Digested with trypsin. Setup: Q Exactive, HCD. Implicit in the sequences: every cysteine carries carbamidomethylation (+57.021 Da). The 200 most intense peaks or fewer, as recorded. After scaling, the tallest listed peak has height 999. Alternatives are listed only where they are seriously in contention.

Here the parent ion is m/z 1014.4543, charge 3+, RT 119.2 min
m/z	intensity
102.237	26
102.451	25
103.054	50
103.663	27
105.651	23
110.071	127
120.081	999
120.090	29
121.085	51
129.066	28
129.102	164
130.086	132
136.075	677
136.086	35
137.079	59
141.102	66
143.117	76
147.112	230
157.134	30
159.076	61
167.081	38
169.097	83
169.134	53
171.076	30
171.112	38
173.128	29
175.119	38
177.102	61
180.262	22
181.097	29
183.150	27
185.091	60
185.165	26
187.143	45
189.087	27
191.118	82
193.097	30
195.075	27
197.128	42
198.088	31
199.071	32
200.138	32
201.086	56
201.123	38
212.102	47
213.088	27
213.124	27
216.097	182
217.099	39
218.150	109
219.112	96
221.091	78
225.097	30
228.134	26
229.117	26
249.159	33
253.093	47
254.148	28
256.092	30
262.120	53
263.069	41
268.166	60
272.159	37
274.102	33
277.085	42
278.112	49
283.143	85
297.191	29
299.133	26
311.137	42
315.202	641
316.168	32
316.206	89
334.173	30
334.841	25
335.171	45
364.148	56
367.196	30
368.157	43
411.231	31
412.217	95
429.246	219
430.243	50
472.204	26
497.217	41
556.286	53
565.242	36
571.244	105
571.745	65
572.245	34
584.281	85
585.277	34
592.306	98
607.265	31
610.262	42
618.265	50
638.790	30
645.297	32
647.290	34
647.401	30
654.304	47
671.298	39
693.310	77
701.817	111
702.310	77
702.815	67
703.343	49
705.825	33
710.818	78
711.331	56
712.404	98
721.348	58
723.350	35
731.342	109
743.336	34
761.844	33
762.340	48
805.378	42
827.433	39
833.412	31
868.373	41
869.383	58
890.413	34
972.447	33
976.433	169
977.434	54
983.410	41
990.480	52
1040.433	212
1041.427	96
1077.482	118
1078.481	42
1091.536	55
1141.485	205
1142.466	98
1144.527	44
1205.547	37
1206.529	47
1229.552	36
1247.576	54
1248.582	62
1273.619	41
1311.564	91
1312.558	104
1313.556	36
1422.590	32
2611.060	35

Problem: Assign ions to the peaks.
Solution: 110.071: imm. H, 120.081: imm. F, 121.085: imm. F iso1, 129.102: y1-H2O, 130.086: y1-NH3, 136.075: imm. Y, 137.079: imm. Y iso1, 141.102: internal PA-CO, 143.117: internal GL-CO, 147.112: y1, 159.076: internal GT, 169.097: internal PA, 171.112: internal GL, 191.118: a2, 193.097: internal YG-CO, 198.088: internal TN-H2O, 200.138: y2-H2O, 201.123: y2-NH3, 212.102: internal NP, 216.097: internal TN, 217.099: internal TN iso1, 218.150: y2, 219.112: b2, 221.091: internal YG, 225.097: internal DH-CO, 229.117: internal ID, 253.093: internal DH, 254.148: internal GLT-H2O, 256.092: internal TGD-H2O, 262.120: internal GGF, 263.069: internal DM(ox), 272.159: internal GLT, 274.102: internal TGD, 277.085: internal M(ox)E, 278.112: internal YN, 283.143: internal FY-CO, 297.191: y3-H2O, 311.137: internal FY, 315.202: y3, 316.206: y3 iso1, 334.173: internal YGL, 368.157: internal GFY, 411.231: y4-H2O, 412.217: y4-NH3, 429.246: y4, 556.286: a5, 571.244: y10++, 571.745: y10++ iso1, 572.245: y10++ iso2, 584.281: b5, 592.306: y5, 645.297: b12-NH3++, 647.290: y12-H2O++, 701.817: b14-H2O++, 702.310: b14-NH3++, 702.815: b14-NH3++ iso1, 703.343: y6-H2O, 710.818: b14++, 721.348: y6, 731.342: b6, 868.373: y7, 972.447: b9-H2O, 976.433: y9-CH4SO, 977.434: y9-CH4SO iso1, 983.410: y8, 990.480: b9, 1040.433: y9, 1041.427: y9 iso1, 1077.482: y10-CH4SO, 1078.481: y10-CH4SO iso1, 1091.536: b10, 1141.485: y10, 1205.547: b11, 1229.552: y23++, 1311.564: y12, 1312.558: y12 iso1, 1313.556: y12 iso2

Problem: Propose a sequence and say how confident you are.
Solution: {"FAIDHFGTTTNTGGFYGLTGDM(ox)EYNPAK": "99%"}

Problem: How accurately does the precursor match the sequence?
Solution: The calculated m/z equals 1014.4589; accordingly, the error equals -4.5 ppm.

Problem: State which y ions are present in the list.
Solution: y1, y2, y3, y4, y5, y6, y7, y8, y9, y10, y12 and y23.

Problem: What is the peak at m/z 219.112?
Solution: The ion observed at m/z 219.112 is b2. It represents the first 2 residues (FA), charge 1+.